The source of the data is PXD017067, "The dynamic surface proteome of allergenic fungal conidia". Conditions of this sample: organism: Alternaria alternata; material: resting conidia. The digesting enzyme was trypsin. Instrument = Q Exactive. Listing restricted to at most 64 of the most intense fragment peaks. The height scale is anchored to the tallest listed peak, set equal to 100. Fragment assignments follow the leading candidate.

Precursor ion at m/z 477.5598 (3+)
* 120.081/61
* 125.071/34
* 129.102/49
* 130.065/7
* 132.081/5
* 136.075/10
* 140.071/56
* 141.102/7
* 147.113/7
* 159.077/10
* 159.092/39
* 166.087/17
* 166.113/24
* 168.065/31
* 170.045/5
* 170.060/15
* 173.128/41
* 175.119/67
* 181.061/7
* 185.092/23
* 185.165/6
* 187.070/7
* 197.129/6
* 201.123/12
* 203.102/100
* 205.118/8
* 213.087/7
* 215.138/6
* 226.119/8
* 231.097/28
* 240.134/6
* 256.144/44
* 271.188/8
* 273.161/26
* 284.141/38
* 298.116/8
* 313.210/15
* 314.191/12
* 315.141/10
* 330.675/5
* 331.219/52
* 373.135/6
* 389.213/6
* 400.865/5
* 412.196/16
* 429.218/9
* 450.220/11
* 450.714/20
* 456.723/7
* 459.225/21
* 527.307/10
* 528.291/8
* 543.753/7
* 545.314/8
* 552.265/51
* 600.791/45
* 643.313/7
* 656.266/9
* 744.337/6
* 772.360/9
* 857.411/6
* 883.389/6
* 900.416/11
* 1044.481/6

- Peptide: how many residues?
  The peptide is 11 residues long.

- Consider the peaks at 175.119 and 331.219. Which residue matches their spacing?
  They sit 156.100 apart, and that matches arginine (R) (residue mass 156.101).

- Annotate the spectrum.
  * 175.119 = y1
* 331.219 = y2
* 166.113 = y2²⁺
* 545.314 = y4
* 273.161 = y4²⁺
* 330.675 = y5²⁺
* 459.225 = y7²⁺
* 552.265 = y8²⁺
* 600.791 = y9²⁺
* 400.865 = y9³⁺
* 231.097 = b2
* 313.210 = y2-H2O
* 314.191 = y2-NH3
* 429.218 = y3-NH3
* 527.307 = y4-H2O
* 528.291 = y4-NH3
* 643.313 = y5-NH3
* 772.360 = y6-NH3
* 900.416 = y7-NH3
* 450.220 = y7-H2O²⁺
* 450.714 = y7-NH3²⁺
* 543.753 = y8-NH3²⁺
* 213.087 = b2-H2O
* 203.102 = a2
* 256.144 = internal PW-CO
* 284.141 = internal PW
* 373.135 = internal QED
* 412.196 = internal PWQ
* 656.266 = internal PWQED
* 159.092 = imm. W

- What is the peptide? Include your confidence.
  TEPWQEDVDRR, almost certain